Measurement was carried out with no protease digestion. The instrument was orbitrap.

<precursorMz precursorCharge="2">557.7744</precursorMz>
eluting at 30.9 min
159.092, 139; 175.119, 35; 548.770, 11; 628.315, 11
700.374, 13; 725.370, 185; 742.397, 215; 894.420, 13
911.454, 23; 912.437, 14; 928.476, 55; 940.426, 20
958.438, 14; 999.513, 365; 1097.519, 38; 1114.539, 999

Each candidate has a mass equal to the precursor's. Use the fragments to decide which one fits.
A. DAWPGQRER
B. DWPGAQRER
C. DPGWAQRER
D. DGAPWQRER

Answer: A
Ion matches (b and y): 5 for A, 3 for B, 3 for C and 3 for D.

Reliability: 99%
Marked peaks:
159.092	W immonium
175.119	y1
548.770	precursor-H2O^2
628.315	y5-NH3
725.370	y6-NH3
742.397	y6
911.454	y7-NH3
912.437	a8
928.476	y7
940.426	b8
999.513	y8
1114.539	precursor